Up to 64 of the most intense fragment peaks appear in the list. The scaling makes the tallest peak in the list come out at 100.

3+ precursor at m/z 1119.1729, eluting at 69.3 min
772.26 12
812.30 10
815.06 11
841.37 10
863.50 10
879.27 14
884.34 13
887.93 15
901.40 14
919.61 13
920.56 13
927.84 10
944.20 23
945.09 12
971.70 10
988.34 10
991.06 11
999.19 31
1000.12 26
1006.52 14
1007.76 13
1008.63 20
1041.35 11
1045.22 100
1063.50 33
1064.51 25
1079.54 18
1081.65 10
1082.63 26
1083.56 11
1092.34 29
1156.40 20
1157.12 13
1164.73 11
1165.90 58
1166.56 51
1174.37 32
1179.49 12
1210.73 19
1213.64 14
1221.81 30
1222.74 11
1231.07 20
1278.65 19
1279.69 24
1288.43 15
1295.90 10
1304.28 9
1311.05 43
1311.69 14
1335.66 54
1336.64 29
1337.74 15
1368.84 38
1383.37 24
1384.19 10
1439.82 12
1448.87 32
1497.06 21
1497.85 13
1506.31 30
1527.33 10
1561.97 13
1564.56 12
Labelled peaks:
ion	m/z
y9+	919.61
y10+	1006.52
y11+	1063.50
y12+	1164.73
y13+	1221.81
y14+	1278.65
y15+	1335.66
y20++	944.20
y22++	1081.65
y24++	1174.37
y26++	1311.05
b30++	1561.97
b13-H2O+	1564.56
b22-H2O++	1166.56
b28++ or y16+	1448.87
y11+ isotope	1064.51
y13+ isotope	1222.74
y15+ isotope	1336.64
Best hit: ES(+27.99)ESC(+57.02)DC(+57.02)LQGFQLTHSLGGGTGSGMGTLLISK
Conf.: uncertain
Other candidates: ESES(+27.99)C(+57.02)DC(+57.02)LQGFQLTHSLGGGTGSGMGTLLISK (uncertain); (+27.99)-ESESC(+57.02)DC(+57.02)LQGFQLTHSLGGGTGSGMGTLLISK (outside chance)
The doubt is over which residue is modified.

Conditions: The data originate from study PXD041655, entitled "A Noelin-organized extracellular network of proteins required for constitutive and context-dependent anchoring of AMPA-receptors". The study covers Mus musculus and Rattus norvegicus. Sample conditions: method: Orbitrap Elite, nanoLC-MS/MS, CID top-10, positive; genotype: wild type; treatment: affinity purification with anti-GluA1-4 antibody mix. Peptides were generated by digestion with trypsin. The data were collected using CID fragmentation. The fragment scans are low resolution (about ±0.5 m/z).